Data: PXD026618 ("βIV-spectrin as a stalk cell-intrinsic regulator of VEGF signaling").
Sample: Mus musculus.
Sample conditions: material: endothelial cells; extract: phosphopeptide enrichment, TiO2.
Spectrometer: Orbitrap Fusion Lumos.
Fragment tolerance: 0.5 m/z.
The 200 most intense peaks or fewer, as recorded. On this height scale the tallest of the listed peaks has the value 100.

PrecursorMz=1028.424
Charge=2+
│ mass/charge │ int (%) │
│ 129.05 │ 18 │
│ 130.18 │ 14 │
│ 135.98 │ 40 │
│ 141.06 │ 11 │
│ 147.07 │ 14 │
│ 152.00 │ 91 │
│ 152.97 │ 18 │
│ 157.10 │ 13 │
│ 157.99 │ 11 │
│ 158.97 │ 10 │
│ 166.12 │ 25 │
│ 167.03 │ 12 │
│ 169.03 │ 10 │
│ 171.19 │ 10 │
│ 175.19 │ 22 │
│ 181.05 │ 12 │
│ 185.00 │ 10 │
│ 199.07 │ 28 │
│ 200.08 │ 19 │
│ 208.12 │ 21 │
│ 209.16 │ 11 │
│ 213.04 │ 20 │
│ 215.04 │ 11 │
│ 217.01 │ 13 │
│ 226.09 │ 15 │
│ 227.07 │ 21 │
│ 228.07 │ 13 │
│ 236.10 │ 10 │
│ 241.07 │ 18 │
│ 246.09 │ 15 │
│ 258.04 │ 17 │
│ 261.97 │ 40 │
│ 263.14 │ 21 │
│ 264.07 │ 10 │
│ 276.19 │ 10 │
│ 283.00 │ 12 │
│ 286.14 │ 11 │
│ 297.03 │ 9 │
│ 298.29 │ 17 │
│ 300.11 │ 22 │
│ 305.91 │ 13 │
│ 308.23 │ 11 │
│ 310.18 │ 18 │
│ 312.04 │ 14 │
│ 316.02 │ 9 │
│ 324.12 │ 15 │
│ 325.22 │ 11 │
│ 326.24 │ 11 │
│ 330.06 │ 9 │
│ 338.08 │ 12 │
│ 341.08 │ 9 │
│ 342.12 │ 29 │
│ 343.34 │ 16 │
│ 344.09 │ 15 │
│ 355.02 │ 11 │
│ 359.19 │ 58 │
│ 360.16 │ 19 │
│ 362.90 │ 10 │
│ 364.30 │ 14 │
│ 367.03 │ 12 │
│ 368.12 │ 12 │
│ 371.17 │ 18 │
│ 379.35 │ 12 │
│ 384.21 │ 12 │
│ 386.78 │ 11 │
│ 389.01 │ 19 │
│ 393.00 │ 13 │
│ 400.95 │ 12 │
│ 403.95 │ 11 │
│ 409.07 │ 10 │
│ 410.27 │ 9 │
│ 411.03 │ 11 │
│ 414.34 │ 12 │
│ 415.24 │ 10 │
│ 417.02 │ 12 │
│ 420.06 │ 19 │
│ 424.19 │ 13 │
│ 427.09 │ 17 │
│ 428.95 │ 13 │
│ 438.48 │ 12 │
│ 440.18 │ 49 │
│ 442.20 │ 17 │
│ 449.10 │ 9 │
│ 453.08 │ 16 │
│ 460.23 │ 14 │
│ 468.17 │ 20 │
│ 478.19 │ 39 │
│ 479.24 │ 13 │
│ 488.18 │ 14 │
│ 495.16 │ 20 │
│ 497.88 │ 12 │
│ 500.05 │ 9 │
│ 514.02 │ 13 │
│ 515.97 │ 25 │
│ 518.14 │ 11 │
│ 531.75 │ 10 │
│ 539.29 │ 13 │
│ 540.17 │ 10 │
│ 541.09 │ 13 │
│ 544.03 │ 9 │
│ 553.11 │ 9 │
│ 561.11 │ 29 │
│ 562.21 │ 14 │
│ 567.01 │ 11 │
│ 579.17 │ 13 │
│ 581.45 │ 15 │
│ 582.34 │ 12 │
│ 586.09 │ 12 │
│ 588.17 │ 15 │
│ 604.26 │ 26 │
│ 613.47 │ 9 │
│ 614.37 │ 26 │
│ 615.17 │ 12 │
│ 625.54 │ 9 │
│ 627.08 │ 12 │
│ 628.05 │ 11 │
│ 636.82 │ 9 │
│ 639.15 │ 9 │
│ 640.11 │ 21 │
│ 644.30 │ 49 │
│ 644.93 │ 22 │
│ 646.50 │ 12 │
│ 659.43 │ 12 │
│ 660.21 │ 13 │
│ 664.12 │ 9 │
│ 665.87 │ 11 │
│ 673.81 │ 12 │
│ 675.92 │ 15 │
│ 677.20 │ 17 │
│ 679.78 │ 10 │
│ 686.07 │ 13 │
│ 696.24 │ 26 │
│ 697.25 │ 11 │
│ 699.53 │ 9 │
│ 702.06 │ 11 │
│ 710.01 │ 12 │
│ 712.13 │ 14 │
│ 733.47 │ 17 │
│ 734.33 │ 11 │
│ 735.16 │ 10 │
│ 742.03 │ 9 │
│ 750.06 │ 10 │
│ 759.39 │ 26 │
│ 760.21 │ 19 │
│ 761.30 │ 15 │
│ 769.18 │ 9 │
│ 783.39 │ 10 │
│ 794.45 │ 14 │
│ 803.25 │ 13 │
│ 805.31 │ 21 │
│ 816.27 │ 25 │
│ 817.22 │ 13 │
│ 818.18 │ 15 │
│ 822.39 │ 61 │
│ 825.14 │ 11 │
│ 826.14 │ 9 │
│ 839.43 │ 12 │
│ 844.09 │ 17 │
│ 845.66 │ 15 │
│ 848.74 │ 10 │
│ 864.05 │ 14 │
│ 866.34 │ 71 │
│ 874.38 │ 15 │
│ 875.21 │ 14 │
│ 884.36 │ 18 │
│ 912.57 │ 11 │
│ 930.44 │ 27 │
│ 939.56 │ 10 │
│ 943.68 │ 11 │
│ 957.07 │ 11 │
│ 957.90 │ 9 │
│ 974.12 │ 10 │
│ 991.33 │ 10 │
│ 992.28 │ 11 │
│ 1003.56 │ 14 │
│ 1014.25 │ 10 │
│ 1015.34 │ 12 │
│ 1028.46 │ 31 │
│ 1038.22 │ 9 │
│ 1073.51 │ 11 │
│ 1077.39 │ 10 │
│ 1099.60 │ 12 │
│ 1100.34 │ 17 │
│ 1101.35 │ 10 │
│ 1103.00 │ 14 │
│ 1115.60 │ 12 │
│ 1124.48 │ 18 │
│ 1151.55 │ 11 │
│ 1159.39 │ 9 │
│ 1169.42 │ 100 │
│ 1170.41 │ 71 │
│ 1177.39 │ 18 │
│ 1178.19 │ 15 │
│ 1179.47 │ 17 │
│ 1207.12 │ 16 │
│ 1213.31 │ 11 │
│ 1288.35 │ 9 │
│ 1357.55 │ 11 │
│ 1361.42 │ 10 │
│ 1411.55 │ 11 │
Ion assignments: y1 +R = 175.19 | y2 +S = 261.97 | y3 +P = 359.19 | y4 +E = 488.18 | y6 +GV = 644.30 | y7 +D = 759.39 | y8 +D = 874.38 | y10 +S(ph)E = 1170.41 | b5 = 460.23 | y1-H2O = 157.10 | y11-H3PO4 = 1169.42 | b2-H2O = 185.00 | b5-H2O = 442.20 | y3 iso1 = 360.16
Interpretation: SDVGTSELPS(ph)EDDGVEPSR
P(correct): 85%
Next best: SDVGTS(ph)ELPSEDDGVEPSR, probability 10%
The doubt is over which residue is modified.
Elemental formula: C79H127N22O40P
Calculated monoisotopic mass: 2054.8318 Da
Intensity explained: 14%
Source protein: C2 domain-containing protein 3 (C2cd3, Q52KB6)
Residues: 444-462
Organism: Mus musculus